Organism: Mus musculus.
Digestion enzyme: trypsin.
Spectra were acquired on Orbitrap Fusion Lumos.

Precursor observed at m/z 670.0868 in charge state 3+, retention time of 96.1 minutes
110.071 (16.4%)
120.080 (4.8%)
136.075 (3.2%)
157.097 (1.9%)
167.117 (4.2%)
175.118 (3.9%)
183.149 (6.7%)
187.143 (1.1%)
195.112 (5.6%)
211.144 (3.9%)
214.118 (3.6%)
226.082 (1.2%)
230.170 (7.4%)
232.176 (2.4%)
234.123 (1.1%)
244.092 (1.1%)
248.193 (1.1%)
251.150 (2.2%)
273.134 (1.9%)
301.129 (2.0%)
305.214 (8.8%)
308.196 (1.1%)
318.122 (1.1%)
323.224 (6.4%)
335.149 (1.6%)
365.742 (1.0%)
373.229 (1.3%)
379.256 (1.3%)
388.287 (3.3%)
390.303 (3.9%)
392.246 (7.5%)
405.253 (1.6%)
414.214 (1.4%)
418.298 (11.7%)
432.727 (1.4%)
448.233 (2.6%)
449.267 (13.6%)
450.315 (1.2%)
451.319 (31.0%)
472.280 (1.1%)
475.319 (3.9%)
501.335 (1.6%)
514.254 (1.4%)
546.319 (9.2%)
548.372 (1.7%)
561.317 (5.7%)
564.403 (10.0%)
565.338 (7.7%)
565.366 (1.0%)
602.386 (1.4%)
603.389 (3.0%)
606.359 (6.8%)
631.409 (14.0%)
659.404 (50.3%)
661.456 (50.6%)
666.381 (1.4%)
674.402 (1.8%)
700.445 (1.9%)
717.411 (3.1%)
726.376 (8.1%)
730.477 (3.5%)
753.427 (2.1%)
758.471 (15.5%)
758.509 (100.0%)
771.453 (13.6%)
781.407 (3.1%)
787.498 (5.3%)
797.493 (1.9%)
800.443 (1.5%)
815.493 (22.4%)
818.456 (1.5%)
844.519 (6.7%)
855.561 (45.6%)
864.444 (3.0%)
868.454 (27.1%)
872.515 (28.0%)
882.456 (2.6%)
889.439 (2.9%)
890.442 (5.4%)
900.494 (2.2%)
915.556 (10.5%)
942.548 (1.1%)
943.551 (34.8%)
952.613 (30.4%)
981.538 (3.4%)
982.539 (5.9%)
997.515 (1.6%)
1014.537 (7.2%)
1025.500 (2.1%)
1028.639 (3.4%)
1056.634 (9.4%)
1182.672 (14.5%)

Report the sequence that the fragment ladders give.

The precursor, m/z 670.0868 with charge state 3+, has neutral mass 2007.239 Da.

y-ion series, C-terminus onward, starting at 19.018 (water plus a proton):
y1 451.319: +432.301 = K(+304.21)
y2 564.403: +113.084 = L/I
y3 661.456: +97.053 = P
y4 758.509: +97.053 = P
y5 855.561: +97.052 = P
y6 952.613: +97.052 = P
Between the last y ion and the whole peptide (MH+): 1055.63 = an unassigned stretch

b ions in order from the N-terminus, measured from a proton (1.007):
b1 392.246: +391.239 = S with the terminal +304.21
b2 449.267: +57.021 = G
b3 546.319: +97.052 = P
b4 659.404: +113.085 = L/I
b5 758.471: +99.067 = V
b6 815.493: +57.022 = G
b7 872.515: +57.022 = G
b8 943.551: +71.036 = A
b9 1056.634: +113.083 = L/I

For the matched peptide, [TMTpro]-SGPIVGGALPPPPIK[TMTpro], the calculated mass is 2007.238 Da. The steps do not tell L from I, so the letters chosen there are not shown by the ladders.

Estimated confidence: very high
Assigned peaks: y1 = 451.319, y2 = 564.403, y3 = 661.456, y4 = 758.509, y5 = 855.561, y6 = 952.613, b1 = 392.246, b2 = 449.267, b3 = 546.319, b4 = 659.404, b5 = 758.471, b6 = 815.493, b7 = 872.515, b8 = 943.551, b9 = 1056.634, a4 = 631.409, a5 = 730.477, a6 = 787.498, a7 = 844.519, a8 = 915.556, a9 = 1028.639, internal-VG = 157.097, internal-PP-CO = 167.117, internal-PI-CO = 183.149, internal-PP = 195.112, internal-PI = 211.144, internal-VGG = 214.118, internal-LPP = 308.196, tag ion = 305.214
Looks chimeric with: [TMTpro]-LGMFDLHYC[Carbamidomethyl]DK[TMTpro] (3+), giving b2 = 475.319, b3 = 606.359, y3 = 726.376, b4 = 753.427, b5 = 868.454, y4 = 889.439, b6 = 981.538